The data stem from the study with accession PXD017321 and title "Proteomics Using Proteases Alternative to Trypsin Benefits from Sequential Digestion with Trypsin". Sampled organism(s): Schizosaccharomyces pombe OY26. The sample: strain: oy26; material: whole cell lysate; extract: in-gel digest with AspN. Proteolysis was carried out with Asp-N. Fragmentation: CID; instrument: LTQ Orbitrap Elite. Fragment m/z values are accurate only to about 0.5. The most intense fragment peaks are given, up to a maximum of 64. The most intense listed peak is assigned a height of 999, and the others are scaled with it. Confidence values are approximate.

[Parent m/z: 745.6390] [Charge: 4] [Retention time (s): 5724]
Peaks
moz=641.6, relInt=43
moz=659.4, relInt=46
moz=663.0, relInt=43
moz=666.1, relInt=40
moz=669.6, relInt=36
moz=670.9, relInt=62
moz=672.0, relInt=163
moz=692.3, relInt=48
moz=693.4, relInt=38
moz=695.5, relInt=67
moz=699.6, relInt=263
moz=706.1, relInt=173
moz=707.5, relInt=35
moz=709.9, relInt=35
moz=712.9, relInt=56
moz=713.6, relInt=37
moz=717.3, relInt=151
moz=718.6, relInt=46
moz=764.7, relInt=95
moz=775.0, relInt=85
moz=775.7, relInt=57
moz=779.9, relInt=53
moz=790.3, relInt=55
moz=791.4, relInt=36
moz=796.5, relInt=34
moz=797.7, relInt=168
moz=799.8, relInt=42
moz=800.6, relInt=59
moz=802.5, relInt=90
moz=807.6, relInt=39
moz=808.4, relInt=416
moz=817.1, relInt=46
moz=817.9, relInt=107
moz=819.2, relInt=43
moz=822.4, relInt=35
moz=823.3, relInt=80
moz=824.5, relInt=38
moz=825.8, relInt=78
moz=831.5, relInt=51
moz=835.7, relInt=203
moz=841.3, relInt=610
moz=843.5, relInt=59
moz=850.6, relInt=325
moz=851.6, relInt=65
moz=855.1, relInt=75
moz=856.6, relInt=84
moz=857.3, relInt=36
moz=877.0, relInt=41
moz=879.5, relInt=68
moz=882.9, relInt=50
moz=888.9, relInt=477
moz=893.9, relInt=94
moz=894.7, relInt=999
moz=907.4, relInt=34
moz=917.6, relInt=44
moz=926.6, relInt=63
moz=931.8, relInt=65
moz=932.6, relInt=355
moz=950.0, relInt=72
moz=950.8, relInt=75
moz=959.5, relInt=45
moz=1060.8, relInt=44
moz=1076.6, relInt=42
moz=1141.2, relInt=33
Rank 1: DALC[Carbamidomethyl]VVMRC[Carbamidomethyl]YLEKPRTTIGWKGLVN (90%)
Modifications: carbamidomethylation on C4 and carbamidomethylation on C9
Theoretical neutral mass: 2978.5293 Da
Error: -0.8 ppm
Share of listed intensity explained: 2%
Cleavages seen: 2 of 24
Source protein: Phospho-2-dehydro-3-deoxyheptonate aldolase, tyrosine-inhibited (aro4, Q9UT09)
Organism: Schizosaccharomyces pombe
Order taken from the database: D1-V6, M7-Y10, L11-N25
Fragment matches: y19+++ (775.0); y15++ (856.6)